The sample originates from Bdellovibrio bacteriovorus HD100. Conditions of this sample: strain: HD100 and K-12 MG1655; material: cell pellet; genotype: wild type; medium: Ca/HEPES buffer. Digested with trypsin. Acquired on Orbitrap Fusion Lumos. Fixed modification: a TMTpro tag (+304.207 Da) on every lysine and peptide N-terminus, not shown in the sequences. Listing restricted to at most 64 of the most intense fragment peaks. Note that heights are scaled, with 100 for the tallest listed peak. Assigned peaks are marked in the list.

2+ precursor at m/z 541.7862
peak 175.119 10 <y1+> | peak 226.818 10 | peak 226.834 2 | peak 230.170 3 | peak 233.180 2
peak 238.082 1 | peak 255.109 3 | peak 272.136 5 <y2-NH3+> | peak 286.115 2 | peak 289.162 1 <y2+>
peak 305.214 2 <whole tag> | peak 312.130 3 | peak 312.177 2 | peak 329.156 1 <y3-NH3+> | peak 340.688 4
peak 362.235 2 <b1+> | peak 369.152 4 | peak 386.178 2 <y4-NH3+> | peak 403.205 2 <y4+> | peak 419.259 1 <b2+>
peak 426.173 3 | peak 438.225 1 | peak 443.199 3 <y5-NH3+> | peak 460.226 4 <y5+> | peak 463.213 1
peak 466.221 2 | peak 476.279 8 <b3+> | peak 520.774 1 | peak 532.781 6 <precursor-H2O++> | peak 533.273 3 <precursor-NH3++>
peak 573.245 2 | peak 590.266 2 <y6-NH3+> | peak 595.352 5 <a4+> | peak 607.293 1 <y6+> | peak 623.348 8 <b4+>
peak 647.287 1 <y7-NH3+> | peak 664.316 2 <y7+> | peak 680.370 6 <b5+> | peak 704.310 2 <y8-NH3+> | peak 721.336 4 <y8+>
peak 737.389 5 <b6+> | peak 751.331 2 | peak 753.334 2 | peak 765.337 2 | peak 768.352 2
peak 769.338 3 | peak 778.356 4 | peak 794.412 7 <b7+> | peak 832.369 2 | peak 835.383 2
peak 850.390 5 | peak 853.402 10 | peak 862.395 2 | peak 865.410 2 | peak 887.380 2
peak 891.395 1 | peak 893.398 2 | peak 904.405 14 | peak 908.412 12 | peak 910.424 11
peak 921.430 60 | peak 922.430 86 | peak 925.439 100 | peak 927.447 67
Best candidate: GGGFGGGNR (99%)
Modifications: only the fixed ones | Elemental formula: C39[13C]7H72N14[15N]2O14 | Calculated mass: 1081.5589 Da | Error: -1.0 ppm | Share of listed intensity explained: 18% | Backbone bonds with an ion: 8 of 8 | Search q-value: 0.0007 | Species: Bdellovibrio bacteriovorus